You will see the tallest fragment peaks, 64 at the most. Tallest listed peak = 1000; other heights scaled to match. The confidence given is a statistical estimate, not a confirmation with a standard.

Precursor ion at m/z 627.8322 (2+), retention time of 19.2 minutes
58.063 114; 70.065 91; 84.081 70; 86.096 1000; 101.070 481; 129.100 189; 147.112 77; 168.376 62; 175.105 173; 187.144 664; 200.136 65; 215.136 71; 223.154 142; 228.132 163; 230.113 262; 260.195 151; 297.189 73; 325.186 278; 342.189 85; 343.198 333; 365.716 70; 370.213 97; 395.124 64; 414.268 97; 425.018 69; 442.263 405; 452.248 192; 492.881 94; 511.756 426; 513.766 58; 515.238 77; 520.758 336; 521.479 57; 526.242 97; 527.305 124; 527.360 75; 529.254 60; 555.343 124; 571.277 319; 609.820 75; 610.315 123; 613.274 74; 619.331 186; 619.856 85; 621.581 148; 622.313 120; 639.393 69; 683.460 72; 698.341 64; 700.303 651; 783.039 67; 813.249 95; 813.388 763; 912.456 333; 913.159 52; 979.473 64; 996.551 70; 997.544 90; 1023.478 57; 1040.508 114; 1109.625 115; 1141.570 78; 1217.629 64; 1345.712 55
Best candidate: ITQVISSCFTR
Conf.: probable, 90%
Other possibilities: none
PTMs: none
Elemental formula: C54H91N15O17S
Calculated mass: 1253.6438 Da
Precursor error: +4.8 ppm
Explained intensity: 66%
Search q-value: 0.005
Neutral mass: 1253.650 Da
Residues whose order the peaks leave open: C8-F9, T10-R11
Fragment annotation: 86.096: immonium L/I, 813.388: y7, 187.144: a2, 700.303: y6, 101.070: immonium Q, 511.756: y9-H2O^2, 442.263: b4, 520.758: y9^2, 912.456: y8, 343.198: b3, 571.277: y10^2, 325.186: b3-H2O, 230.113: int(TQ), 228.132: int(QV), 555.343: b5, 1040.508: y9, 526.242: y4, 414.268: a4, 1141.570: y10, 613.274: y5, 215.136: b2, 200.136: int(QV-CO), 979.473: b9, 1023.478: y9-NH3

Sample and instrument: Digestion: trypsin. The experiment used CID for fragmentation.